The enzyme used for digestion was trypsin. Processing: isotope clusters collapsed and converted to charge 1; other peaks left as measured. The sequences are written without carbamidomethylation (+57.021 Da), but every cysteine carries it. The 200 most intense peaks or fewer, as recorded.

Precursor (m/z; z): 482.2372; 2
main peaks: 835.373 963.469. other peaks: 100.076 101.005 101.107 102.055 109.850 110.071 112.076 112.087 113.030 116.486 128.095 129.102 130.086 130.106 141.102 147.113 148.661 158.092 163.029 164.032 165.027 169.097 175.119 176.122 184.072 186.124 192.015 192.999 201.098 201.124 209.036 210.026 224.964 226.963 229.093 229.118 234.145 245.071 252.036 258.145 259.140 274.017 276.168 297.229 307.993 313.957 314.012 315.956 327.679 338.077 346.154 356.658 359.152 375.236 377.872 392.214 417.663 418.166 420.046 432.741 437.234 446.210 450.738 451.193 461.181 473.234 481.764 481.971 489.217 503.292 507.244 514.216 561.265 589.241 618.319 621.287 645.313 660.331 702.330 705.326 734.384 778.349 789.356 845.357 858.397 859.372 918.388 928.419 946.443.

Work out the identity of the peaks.
101.107: a1; 112.087: imm(R-NH3); 158.092: y1-NH3; 169.097: b2-NH3; 175.119: y1; 176.122: y1 isotope; 186.124: b2; 259.140: y2-NH3; 276.168: y2; 346.154: b3; 375.236: y3; 461.181: b4; 473.234: precursor-H2O++; 503.292: y4; 589.241: b5; 618.319: y5; 778.349: y6; 789.356: b7; 835.373: y7; 963.469: precursor

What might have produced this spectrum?
1) KGCDQVTR (near certain, 99%)

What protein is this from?
RNA helicase (LOC104220302, A0A1U7W487, Nicotiana sylvestris), residues 484 to 491 (other genes whose proteins hold it: 4).

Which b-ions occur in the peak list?
b2, b3, b4, b5 and b7.

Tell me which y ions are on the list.
y1, y2, y3, y4, y5, y6 and y7.

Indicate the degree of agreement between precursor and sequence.
Error in ppm: -0.5 (calculated m/z 482.2375).